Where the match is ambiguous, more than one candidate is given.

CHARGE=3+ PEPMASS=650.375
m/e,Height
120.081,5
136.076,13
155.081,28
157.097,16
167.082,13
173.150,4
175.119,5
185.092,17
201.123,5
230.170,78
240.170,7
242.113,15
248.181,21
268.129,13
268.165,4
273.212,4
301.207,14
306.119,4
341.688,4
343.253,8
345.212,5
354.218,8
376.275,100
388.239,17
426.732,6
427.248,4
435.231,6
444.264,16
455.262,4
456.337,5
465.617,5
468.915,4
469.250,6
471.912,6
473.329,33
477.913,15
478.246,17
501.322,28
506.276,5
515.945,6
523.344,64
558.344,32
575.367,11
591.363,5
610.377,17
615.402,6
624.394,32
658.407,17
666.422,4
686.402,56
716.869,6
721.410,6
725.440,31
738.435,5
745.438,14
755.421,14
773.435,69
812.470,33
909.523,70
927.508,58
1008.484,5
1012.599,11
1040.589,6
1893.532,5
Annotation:
376.275 → y1
523.344 → y2
624.394 → y3
725.440 → y4
812.470 → y5
909.523 → y6
455.262 → y6(2+)
301.207 → b1
388.239 → b2
501.322 → b3
558.344 → b4
686.402 → b5
773.435 → b6
927.508 → b8
1040.589 → b9
354.218 → y4-18(2+)
755.421 → b6-18
273.212 → a1
473.329 → a3
658.407 → a5
745.438 → a6
1012.599 → a9
155.081 → internal-PG
157.097 → internal-SP-28
167.082 → internal-SP-18
185.092 → internal-SP
201.123 → internal-SI
242.113 → internal-SPG
268.165 → internal-PGL
120.081 → Imm-F
230.170 → cleaved tag
Proposed peptide: (tmt)-ASIGQSPGLPSTTFK(tmt) - confident, 99%
PTMs: a TMT 6/10/11-plex tag on the N-terminus and a TMT 6/10/11-plex tag on K15
Chemical formula: C82[13C]8H147N19[15N]2O26
Calculated mass: 1948.1035 Da
Intensity explained: 78%
Backbone bonds with an ion: 13 of 14
Protein's organism: Homo sapiens
Precursor neutral mass: 1948.103 Da

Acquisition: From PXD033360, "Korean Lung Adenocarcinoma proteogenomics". The sample derives from Homo sapiens. Conditions of this sample: material: lung tissue; clinical group: never-smoker lung adenocarcinoma without EGFR or ALK alteration; extract: tryptic peptides, high-pH reversed-phase fraction, global proteome; fraction: 12. Digestion: trypsin. Acquired on Q Exactive with HCD.